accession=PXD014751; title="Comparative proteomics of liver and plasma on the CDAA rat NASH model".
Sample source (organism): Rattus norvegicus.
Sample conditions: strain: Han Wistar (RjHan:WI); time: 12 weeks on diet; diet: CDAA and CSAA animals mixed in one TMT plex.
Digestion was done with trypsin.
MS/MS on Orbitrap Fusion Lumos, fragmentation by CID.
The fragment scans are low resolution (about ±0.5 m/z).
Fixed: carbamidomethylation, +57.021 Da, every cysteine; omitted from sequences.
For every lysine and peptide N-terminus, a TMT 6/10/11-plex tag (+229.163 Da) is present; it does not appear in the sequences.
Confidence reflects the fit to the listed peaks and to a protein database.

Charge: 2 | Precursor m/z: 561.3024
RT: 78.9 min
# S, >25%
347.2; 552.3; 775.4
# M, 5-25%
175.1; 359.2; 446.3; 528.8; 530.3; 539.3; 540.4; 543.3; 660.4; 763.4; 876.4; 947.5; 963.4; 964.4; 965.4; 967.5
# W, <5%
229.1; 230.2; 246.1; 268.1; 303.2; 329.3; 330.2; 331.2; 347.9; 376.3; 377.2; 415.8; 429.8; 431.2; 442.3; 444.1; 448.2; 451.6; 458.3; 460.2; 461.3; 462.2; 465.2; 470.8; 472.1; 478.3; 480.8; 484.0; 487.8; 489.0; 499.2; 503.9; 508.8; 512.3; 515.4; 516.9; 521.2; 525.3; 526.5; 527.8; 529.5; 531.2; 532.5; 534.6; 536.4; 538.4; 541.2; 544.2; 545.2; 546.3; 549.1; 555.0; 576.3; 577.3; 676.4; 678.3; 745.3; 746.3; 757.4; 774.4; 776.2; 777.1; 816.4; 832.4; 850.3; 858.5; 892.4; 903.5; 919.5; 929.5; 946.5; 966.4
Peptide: ESLTDTAR
ID confidence: 0.99
Formula: C43[13C]4H81N12[15N]O18
Calculated monoisotopic mass: 1120.5927 Da
Share of listed intensity explained: 57%
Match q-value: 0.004
Protein match: Ornithine transcarbamylase, mitochondrial (Otc, P00481)
Residues: 122-129
Neutral mass: 1120.590 Da
Order not shown by the fragments: L3-T4
Peak assignments:
y1	175.1
y3	347.2
y4	462.2
y6	676.4
y7	763.4
b1	359.2
b2	446.3
b4	660.4
b5	775.4
b6	876.4
b7	947.5
y7-18	745.3
b5-18	757.4
b6-18	858.5
b7-18	929.5
a1	331.2
a7	919.5
precursor-18^2	552.3
b5 M+1	776.2